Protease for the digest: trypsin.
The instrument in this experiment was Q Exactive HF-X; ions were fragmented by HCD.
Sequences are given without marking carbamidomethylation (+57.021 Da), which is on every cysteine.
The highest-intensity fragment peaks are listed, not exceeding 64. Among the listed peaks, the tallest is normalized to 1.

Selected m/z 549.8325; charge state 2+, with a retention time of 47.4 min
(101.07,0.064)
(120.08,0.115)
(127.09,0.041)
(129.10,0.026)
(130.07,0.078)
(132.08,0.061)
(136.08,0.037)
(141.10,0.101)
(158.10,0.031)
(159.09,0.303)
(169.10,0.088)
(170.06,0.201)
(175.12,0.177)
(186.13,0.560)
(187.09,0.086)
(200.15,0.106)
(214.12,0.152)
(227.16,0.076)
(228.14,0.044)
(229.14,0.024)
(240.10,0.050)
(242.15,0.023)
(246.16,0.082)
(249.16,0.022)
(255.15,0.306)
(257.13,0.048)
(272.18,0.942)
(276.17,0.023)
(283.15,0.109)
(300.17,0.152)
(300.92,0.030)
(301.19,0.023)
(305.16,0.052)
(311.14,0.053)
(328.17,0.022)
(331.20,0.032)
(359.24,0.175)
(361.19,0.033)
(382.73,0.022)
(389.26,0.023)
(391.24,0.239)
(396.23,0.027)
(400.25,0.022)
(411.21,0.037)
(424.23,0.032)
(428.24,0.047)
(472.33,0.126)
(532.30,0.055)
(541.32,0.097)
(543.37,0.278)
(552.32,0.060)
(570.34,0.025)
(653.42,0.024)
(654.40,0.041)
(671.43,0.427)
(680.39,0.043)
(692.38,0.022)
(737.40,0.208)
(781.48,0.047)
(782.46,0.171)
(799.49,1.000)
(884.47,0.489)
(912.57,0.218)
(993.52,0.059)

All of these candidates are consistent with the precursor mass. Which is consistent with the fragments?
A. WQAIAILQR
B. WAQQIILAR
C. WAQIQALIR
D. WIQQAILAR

Option D, WIQQAILAR. The number of matched b and y ions is 2 for A, 5 for B, 3 for C and 11 for D.

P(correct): 99%
Peaks accounted for:
101.07: imm. Q
158.10: y1-NH3
159.09: imm. W
175.12: y1
229.14: y2-NH3
242.15: int(IQ)
246.16: y2
257.13: int(QQ)
272.18: a2
300.17: b2
328.17: int(QQA)
359.24: y3
400.25: y7(2+)
411.21: b3-NH3
428.24: b3
472.33: y4
541.32: p-NH3(2+)
543.37: y5
654.40: y6-NH3
671.43: y6
782.46: y7-NH3
799.49: y7
912.57: y8